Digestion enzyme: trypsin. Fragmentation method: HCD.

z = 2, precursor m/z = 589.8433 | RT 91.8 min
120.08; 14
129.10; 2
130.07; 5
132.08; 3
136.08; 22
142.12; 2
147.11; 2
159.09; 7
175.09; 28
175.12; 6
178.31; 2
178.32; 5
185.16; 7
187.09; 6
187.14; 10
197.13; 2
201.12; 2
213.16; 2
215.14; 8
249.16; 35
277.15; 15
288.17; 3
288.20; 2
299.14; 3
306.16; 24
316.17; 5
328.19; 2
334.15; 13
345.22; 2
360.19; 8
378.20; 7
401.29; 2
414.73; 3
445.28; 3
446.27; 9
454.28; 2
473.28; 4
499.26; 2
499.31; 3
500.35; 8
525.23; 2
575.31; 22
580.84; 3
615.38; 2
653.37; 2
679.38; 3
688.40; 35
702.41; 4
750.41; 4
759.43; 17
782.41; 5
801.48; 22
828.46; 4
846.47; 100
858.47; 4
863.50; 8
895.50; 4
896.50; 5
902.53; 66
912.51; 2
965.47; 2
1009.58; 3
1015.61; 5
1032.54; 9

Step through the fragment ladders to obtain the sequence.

A neutral mass of 1177.672 Da follows from the precursor at m/z 589.8433 with charge 2+.

y fragments, read from the C-terminus, starting with one water and one proton (19.018):
y1 175.12: +156.10 = R
y2 288.20: +113.08 = L/I
y3 345.22: +57.02 = G
y4 446.27: +101.05 = T
y5 575.31: +129.04 = E
y6 688.40: +113.09 = L/I
y7 801.48: +113.08 = L/I
y8 902.53: +101.05 = T
y9 1015.61: +113.08 = L/I
Final y -> MH+: 163.07 = Y

b ions, from the N-terminus, starting at a proton (1.007):
b2 277.15: +276.14 = possibly L/I + Y
b3 378.20: +101.05 = T

With a calculated mass of 1177.671 Da, YLTLIETGLR is the matched peptide. These steps cannot tell L from I.

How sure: near certain
Explained peaks: 136.08: immonium Y, 175.12: y1, 187.14: internal LT-CO, 197.13: internal LT-H2O, 215.14: internal LT, 249.16: a2, 277.15: b2, 288.20: y2, 345.22: y3, 360.19: b3-H2O, 378.20: b3, 446.27: y4, 473.28: b4-H2O, 499.31: y9-H2O^2, 575.31: y5, 580.84: precursor-H2O^2, 688.40: y6, 801.48: y7, 902.53: y8, 1015.61: y9
Probable co-eluting peptide: FWSGSDVLLR, charge 2, m/z 590.31; its peaks: 334.15: b2, 401.29: y3, 500.35: y4, 615.38: y5, 702.41: y6, 759.43: y7, 846.47: y8, 1032.54: y9